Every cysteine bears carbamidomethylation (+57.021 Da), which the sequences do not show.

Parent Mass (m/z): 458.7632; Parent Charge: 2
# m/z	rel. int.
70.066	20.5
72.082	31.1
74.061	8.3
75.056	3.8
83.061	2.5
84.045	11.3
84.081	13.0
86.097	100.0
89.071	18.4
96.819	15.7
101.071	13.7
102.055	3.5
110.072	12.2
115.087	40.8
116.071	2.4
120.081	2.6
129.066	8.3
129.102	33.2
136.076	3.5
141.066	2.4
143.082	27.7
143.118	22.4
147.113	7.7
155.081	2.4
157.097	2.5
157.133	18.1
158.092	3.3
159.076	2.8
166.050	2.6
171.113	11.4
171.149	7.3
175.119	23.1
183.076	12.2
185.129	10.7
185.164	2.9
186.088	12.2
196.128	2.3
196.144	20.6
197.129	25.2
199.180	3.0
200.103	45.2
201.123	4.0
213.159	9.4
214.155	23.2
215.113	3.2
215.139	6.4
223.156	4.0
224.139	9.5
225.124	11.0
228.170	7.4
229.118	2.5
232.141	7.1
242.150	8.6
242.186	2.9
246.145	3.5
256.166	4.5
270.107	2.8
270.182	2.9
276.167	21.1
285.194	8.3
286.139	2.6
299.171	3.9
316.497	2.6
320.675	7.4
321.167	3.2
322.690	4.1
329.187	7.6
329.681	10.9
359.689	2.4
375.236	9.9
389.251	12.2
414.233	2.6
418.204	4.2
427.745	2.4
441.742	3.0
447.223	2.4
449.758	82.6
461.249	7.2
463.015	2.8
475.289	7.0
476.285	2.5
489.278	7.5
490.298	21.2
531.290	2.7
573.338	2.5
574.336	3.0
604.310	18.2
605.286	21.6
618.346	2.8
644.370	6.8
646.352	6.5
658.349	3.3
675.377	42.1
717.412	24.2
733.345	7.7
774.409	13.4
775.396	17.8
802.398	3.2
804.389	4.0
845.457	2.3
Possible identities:
- QLGQTLTR, 99%
Modified residues: none
Precursor error: -2.1 ppm
Peptide ends: one end was not made by the enzyme
Order not fixed by the main ion series: Q1-L2
Fragment ions: 86.10 [L/I immonium], 449.76 [precursor-18(2+)], 675.38 [y6], 214.16 [a2], 175.12 [y1], 490.30 [y4], 276.17 [y2], 101.07 [a1], 389.25 [y3], 84.05 [Q-17 immonium], 225.12 [b2-17], 329.68 [y6-17(2+)], 224.14 [b2-18], 242.15 [b2], 74.06 [T immonium], 329.19 [y6-18(2+)], 299.17 [b3], 158.09 [y1-17], 658.35 [y6-17]

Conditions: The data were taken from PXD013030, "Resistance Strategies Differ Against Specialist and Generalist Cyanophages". Digestion was done with trypsin. Data were collected with HCD fragmentation on Q Exactive.